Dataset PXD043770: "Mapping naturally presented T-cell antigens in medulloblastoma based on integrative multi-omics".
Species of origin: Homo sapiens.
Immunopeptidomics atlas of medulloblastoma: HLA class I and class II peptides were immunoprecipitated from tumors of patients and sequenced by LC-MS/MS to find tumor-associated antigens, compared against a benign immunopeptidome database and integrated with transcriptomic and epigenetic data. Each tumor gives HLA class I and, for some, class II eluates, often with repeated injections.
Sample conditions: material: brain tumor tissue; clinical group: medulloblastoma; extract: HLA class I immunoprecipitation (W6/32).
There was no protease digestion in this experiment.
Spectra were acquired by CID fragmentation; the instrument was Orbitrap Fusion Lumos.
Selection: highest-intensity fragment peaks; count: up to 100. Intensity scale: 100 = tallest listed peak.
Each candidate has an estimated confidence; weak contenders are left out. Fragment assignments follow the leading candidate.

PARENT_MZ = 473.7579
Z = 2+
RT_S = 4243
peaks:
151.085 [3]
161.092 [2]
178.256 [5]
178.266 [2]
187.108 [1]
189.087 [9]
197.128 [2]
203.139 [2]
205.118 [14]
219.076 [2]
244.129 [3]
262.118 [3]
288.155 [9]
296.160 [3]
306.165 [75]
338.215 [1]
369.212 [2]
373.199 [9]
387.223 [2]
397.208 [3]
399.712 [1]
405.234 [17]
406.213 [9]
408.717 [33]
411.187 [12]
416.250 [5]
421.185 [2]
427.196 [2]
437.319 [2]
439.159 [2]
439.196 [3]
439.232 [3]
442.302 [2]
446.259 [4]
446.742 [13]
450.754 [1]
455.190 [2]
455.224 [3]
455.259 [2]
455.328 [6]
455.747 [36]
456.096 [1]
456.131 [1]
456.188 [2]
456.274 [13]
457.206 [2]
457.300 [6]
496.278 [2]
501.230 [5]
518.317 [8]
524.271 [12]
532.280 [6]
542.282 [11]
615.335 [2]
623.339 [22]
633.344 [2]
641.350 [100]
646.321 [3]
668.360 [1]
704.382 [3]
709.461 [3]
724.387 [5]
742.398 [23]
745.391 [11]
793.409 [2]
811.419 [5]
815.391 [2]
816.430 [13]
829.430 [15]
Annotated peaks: 205.118 = y2, 306.165 = y3, 405.234 = y4, 518.317 = y5, 633.344 = y6, 704.382 = y7, 542.282 = b5, 641.350 = b6, 742.398 = b7, 829.430 = b8, 187.108 = y2-H2O, 288.155 = y3-H2O, 387.223 = y4-H2O, 615.335 = y6-H2O, 296.160 = b3-H2O, 411.187 = b4-H2O, 524.271 = b5-H2O, 623.339 = b6-H2O, 724.387 = b7-H2O, 811.419 = b8-H2O, 161.092 = internal TS-CO, 189.087 = internal TS
Possible sequences:
1) EIADLVTSV: confident, 99%
Mods: none; Formula: C41H71N9O16; Calculated mass: 945.5019 Da; Mass error: -0.7 ppm; Bond coverage: 7 of 8; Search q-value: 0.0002; Protein's organism: Homo sapiens; Order not fixed by the main ion series: E1-I2